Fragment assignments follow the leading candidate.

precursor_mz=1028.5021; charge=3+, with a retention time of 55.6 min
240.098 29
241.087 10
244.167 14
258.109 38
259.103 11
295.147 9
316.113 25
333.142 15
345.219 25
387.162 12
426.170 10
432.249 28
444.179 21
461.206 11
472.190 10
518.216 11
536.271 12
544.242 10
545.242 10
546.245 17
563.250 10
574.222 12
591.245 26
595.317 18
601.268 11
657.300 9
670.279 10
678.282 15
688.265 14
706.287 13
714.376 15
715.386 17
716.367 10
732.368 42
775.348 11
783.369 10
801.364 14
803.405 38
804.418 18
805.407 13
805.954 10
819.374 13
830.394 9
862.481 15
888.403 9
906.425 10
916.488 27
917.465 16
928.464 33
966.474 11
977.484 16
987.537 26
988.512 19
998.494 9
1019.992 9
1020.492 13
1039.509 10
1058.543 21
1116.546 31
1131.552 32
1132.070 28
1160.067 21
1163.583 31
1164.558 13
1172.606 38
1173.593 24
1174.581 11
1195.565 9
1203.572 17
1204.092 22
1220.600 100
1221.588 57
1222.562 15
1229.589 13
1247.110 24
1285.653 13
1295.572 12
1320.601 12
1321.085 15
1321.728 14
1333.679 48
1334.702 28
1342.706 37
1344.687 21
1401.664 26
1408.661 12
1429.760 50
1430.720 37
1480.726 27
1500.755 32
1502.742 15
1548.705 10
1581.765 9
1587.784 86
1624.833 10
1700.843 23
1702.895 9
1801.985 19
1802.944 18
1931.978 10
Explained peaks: y3 +PTK (345.219), y4 +S (432.249), y5 +Y (595.317), y6 +H (732.368), y7 +A (803.405), y8 +L (916.488), y9 +A (987.537), y10 +A (1058.543), y11 +N (1172.606), y13 +GL (1342.706), y14 +S (1429.760), y14²⁺ (715.386), y15 +A (1500.755), y16 +S (1587.784), y22²⁺ (1131.552), y23²⁺ +G (1160.067), y25²⁺ +SS (1247.110), y28³⁺ +EQF (966.474), b3 +GEE (316.113), b4 +Q (444.179), b5 +F (591.245), b6 +S (678.282), b4-H2O (426.170), b5-NH3 (574.222), a5 (563.250), internal PSFE (461.206)
Peptide call: GEEQFSSGPSFETISASGLNAALAHYSPTK, probability 0.99
Modifications: none
Formula: C135H203N35O48
Intensity explained: 35%
Bond coverage: 20 of 29
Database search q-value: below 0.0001

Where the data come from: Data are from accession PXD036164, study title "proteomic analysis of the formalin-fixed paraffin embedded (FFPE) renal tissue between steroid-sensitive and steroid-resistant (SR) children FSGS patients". Sample origin: Homo sapiens. Proteins were cut into peptides with trypsin. Setup: Q Exactive HF, HCD.